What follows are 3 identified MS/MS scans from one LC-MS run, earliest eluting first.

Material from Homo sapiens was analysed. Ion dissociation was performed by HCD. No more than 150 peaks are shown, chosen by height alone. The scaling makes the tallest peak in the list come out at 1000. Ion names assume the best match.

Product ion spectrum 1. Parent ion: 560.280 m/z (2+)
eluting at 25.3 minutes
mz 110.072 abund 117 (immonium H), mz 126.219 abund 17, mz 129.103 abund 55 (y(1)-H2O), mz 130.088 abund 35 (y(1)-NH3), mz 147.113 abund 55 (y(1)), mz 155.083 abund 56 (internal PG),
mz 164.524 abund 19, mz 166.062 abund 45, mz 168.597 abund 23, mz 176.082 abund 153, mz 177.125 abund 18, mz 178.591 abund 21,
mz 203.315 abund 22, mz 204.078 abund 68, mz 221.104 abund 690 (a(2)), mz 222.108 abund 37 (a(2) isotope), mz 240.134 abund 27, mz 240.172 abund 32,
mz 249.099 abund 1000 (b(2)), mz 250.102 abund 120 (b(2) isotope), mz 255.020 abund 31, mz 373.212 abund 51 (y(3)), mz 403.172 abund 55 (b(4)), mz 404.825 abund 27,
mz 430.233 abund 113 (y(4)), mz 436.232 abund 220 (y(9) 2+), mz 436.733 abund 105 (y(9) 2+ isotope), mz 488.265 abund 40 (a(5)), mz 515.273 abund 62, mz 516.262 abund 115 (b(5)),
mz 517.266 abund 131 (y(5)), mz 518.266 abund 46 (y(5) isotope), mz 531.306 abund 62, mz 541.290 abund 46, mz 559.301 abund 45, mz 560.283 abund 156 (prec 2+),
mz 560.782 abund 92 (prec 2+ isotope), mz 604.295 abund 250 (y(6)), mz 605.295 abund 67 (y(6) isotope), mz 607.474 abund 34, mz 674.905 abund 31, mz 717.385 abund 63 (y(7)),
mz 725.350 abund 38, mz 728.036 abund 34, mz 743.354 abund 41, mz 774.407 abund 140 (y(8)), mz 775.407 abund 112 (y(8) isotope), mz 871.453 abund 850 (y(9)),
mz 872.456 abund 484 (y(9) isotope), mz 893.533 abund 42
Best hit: [Gln->pyro-Glu]-QHPGLSSGPEK (confidence 0.99)
Intensity explained: 85%

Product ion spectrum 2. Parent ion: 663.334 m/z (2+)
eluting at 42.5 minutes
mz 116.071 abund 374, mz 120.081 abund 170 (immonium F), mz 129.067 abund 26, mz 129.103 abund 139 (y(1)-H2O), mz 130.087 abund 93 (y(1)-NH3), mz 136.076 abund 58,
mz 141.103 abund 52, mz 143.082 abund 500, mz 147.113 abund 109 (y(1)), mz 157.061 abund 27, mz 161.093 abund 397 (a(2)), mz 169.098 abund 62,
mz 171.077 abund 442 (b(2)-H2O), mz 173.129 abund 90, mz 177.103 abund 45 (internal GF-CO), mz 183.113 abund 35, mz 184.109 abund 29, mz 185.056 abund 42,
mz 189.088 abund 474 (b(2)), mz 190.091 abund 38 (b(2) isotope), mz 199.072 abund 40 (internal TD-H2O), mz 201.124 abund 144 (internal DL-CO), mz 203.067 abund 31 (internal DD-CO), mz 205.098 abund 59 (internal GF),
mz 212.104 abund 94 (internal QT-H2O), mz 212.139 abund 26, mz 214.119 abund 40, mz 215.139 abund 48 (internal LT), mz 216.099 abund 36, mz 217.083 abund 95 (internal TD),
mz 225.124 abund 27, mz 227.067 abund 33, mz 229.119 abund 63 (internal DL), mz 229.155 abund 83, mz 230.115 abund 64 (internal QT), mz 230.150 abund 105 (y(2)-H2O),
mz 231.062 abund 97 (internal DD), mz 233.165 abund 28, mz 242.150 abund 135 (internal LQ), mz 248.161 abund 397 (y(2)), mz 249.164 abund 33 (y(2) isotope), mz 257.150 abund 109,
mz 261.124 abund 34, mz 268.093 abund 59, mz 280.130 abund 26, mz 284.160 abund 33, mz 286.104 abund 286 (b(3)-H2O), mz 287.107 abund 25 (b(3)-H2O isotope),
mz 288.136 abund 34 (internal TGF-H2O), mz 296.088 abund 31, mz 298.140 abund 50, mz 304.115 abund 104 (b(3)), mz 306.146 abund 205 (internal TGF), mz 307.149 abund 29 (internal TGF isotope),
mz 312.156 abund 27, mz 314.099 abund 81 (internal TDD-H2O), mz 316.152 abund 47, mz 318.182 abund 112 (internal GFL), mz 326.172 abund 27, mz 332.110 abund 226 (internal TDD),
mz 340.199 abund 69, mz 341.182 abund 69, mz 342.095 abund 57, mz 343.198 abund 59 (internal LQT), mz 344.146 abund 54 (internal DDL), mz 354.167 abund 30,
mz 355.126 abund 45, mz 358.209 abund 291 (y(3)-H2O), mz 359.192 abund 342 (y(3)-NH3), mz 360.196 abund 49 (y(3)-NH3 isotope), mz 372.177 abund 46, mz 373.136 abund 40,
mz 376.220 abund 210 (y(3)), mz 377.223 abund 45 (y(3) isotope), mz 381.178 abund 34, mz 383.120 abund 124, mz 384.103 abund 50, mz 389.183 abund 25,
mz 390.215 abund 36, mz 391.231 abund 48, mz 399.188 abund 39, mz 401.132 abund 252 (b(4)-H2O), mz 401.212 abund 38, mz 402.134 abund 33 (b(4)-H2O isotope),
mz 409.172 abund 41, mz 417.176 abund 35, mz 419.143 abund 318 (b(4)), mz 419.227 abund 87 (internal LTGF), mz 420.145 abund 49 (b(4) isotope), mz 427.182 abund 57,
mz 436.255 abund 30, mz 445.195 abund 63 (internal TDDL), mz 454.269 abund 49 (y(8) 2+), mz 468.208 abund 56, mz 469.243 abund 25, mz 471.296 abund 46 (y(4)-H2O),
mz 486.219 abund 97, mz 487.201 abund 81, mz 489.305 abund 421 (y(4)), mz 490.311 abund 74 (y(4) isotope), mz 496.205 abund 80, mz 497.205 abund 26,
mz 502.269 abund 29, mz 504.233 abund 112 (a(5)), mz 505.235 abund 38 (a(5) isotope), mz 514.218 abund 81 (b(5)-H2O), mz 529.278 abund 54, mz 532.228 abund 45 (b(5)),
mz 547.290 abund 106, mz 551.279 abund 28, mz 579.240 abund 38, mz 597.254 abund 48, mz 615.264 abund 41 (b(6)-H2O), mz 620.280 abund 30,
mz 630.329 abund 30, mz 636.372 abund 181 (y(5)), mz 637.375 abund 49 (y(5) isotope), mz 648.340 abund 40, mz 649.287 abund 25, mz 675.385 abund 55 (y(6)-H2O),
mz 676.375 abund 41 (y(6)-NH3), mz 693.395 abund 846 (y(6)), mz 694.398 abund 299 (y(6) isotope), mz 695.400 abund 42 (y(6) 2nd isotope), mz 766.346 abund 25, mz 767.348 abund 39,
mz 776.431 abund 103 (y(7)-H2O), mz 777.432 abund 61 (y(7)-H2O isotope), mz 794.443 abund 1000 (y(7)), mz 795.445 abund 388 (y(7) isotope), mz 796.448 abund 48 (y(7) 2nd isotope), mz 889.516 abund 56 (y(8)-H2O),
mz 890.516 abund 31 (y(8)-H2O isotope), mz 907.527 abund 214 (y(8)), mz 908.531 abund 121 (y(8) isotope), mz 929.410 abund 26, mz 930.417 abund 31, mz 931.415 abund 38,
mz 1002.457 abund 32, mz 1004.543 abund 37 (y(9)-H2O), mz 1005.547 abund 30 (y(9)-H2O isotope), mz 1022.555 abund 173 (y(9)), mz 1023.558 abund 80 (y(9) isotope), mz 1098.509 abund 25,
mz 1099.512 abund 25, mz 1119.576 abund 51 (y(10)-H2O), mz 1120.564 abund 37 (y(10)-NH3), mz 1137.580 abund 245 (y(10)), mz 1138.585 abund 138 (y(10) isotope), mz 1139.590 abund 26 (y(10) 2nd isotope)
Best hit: STDDLTGFLQTK (confidence 0.99)
Intensity explained: 74%

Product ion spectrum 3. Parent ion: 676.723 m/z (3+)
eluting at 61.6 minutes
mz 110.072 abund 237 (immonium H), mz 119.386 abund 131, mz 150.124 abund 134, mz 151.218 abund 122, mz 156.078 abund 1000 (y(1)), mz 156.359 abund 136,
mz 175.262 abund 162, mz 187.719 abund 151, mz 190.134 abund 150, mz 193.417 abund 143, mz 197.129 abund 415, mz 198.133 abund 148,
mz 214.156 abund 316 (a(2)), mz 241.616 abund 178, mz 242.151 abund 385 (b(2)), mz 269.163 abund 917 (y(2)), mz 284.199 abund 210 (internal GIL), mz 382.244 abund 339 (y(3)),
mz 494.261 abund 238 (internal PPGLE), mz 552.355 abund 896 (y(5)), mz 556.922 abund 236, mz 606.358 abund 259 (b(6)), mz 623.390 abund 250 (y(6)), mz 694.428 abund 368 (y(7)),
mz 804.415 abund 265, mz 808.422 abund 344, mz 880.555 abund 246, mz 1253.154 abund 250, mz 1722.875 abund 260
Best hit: QLPPGLESLNVSVAAGILLH (confidence 0.90)
Intensity explained: 61%